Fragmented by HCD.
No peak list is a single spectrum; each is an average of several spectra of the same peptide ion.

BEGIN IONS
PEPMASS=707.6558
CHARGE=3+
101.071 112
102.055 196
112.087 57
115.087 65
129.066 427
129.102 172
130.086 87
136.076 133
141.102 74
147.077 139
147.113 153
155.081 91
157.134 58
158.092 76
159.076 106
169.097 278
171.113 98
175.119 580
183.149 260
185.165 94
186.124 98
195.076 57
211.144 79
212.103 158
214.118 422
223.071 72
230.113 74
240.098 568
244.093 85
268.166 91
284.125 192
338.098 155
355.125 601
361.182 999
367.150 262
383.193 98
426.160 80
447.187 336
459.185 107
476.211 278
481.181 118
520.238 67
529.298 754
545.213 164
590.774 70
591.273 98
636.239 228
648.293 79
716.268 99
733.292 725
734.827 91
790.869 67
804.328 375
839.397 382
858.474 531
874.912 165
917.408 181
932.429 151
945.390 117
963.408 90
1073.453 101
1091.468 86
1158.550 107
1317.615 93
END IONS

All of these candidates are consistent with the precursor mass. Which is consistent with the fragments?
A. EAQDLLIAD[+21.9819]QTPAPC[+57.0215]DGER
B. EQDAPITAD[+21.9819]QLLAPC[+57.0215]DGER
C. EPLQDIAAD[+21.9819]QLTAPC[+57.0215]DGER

The answer is B. Matched b and y ions: 9 for A, 17 for B and 8 for C.

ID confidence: high
Interpreted peaks:
m/z 101.071: imm. Q
m/z 102.055: a1
m/z 112.087: imm. R-NH3
m/z 141.102: internal AP-CO
m/z 158.092: y1-NH3
m/z 169.097: internal AP
m/z 175.119: y1
m/z 183.149: internal PI-CO
m/z 211.144: internal PI
m/z 230.113: a2
m/z 240.098: b2-H2O
m/z 244.093: internal QD
m/z 284.125: internal DAP
m/z 355.125: b3-H2O
m/z 361.182: y3
m/z 367.150: y6^2+
m/z 426.160: b4-H2O
m/z 459.185: y4-NH3
m/z 476.211: y4
m/z 520.238: internal PITAD[+21.9819]
m/z 636.239: y5
m/z 648.293: y11^2+
m/z 716.268: y6-NH3
m/z 733.292: y6
m/z 790.869: y14^2+
m/z 804.328: y7
m/z 839.397: y15^2+
m/z 874.912: y16^2+
m/z 917.408: y8
m/z 932.429: y17^2+
m/z 945.390: b9-H2O
m/z 963.408: b9
m/z 1073.453: b10-H2O
m/z 1091.468: b10
m/z 1158.550: y10
m/z 1317.615: b12